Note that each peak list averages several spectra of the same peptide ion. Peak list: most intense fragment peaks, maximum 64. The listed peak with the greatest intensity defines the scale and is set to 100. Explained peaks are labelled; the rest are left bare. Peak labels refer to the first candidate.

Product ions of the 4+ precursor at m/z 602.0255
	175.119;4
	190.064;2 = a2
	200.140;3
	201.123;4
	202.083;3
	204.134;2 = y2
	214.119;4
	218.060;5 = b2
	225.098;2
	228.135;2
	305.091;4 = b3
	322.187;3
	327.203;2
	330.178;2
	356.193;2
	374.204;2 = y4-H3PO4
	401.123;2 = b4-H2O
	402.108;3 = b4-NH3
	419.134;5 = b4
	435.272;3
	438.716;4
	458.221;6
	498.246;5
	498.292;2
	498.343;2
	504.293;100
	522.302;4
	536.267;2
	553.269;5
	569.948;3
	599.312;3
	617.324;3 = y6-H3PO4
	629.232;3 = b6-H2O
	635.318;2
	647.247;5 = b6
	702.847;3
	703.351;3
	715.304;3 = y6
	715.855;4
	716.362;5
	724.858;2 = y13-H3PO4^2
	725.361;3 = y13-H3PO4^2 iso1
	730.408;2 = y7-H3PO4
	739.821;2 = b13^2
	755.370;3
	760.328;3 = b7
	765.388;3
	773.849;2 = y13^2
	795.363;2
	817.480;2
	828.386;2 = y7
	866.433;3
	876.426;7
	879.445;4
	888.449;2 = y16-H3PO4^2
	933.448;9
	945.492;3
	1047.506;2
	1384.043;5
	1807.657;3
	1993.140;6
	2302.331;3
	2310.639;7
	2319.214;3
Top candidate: C[Carbamidomethyl]GSNIDLVSHHEEVLDKTS[Phospho]GK, 55% or C[Carbamidomethyl]GSNIDLVSHHEEVLDKT[Phospho]SGK, 45%
The doubt is over which residue is modified.
Source protein: Bifunctional glutathionylspermidine synthetase/amidase (gss, P0AES0)
Residues: 539-559

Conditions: Biological source: Escherichia coli. Dissociation method: HCD.